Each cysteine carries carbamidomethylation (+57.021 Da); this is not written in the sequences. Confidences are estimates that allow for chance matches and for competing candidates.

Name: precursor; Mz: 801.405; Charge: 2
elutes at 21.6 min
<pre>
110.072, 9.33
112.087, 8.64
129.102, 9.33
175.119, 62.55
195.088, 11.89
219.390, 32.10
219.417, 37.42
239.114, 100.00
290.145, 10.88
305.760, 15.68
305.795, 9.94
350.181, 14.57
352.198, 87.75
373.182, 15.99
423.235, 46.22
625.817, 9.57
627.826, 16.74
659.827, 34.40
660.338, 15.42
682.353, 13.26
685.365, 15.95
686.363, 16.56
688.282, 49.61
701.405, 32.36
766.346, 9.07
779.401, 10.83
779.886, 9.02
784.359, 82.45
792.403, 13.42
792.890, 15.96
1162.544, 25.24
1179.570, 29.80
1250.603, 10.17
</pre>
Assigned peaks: [(175.12, "y1+ +R"), (701.41, "y5+"), (1179.57, "y9+"), (1250.60, "y10+ +A"), (625.82, "y10++"), (682.35, "y11++ +L"), (239.11, "b2+ +TH"), (352.20, "b3+ +L"), (423.24, "b4+ +A"), (350.18, "b6++ +P(ox)Y"), (1162.54, "y9-NH3+"), (792.40, "precursor-H2O++"), (792.89, "precursor-NH3++"), (110.07, "imm. H"), (112.09, "imm. R-NH3")]
Peptide call: THLAP(ox)YSDELRQR
ID confidence: 70%
Neutral mass: 1600.795 Da

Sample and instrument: Taxon: Homo sapiens. Sample conditions: material: HDL from plasma; clinical group: hemodialysis, non-diabetic. Proteolytic enzyme: trypsin. Analysis was carried out on Q Exactive.